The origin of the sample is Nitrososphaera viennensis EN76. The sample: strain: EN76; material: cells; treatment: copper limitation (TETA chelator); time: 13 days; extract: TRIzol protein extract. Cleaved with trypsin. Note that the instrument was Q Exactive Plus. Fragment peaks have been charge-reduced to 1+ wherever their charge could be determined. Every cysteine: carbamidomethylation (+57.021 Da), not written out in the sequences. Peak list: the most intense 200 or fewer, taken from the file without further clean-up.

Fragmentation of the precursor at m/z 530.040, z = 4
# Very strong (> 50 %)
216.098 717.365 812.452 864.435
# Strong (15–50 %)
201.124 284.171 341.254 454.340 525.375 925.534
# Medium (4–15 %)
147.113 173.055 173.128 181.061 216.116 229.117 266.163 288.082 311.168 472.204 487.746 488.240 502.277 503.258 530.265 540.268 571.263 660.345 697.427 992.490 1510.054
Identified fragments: 147.113 (y1 +K), 284.171 (y2 +H), 502.277 (y4 +AF), 660.345 (y6 +GT), 717.365 (y7 +G), 864.435 (y8 +F), 992.490 (y9 +Q), 540.268 (y10++ +S), 341.254 (b3 +KLV), 454.340 (b4 +L), 525.375 (b5 +A), 697.427 (b7 +GD), 812.452 (b8 +D), 925.534 (b9 +L), 266.163 (y2-H2O), 487.746 (y9-H2O++), 488.240 (y9-NH3++), 173.055 (internal GD), 173.128 (internal LS-CO), 201.124 (internal LS), 216.098 (internal SQ), 229.117 (internal DL), 288.082 (internal GDD)
Peptide call: KLVLAGDDLLSQFGGTAFHK
Certainty: near certain
Mods: none | Theoretical neutral mass: 2116.1317 Da | Matched intensity: 92% | Bond coverage: 14 of 19 | Protein's organism: Nitrososphaera viennensis | Measured neutral mass: 2116.131 Da